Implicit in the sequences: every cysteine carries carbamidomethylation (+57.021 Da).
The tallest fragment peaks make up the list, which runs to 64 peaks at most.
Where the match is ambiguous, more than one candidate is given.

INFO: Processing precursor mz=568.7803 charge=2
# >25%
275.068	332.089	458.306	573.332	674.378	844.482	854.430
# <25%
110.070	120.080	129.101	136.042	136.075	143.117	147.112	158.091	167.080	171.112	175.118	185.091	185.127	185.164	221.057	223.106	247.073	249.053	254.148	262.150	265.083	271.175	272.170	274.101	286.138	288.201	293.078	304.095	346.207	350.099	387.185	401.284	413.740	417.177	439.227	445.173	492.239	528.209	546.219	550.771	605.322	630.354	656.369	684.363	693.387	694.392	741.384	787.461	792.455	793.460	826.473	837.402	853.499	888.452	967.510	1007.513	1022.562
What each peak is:
ion	m/z
y1	175.118
y2	288.201
y3	401.284
y4	458.306
y5	573.332
y6	674.378
y7	787.461
y8	844.482
y9	1007.513
b2	293.078
b3	350.099
y1-NH3	158.091
y2-NH3	271.175
y6-H2O	656.369
y8-H2O	826.473
y8-H2O²⁺	413.740
b2-H2O	275.068
b3-H2O	332.089
b4-H2O	445.173
b5-H2O	546.219
a2	265.083
int(GL-CO)	143.117
int(GL)	171.112
int(M(diox)G)	221.057
int(TDG)	274.101
int(DGL)	286.138
int(GLTD)	387.185
Call: EM(diox)GLTDGLIR (prob. 90%)
Formula: C46H81N13O18S
Calculated mass: 1135.5543 Da
Mass error: -7.3 ppm
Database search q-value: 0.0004
Source protein: Cystathionine gamma-synthase (Fjoh_2131, A5FI08)
Protein's organism: Flavobacterium johnsoniae
Measured neutral mass: 1135.546 Da
Order not shown by the fragments: none

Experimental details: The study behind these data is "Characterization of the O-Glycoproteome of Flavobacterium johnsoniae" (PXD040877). The sample derives from Flavobacterium johnsoniae UW101. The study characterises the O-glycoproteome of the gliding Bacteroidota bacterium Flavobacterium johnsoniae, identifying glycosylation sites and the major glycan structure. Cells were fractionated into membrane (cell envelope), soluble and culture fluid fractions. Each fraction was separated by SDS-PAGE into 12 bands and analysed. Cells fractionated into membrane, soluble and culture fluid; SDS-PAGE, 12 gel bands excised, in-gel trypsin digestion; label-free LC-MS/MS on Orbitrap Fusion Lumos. Experimental condition: strain: UW101; material: soluble fraction; extract: SDS-PAGE gel bands, trypsin digest. The proteins were cleaved with trypsin. Acquired on Orbitrap Fusion Lumos.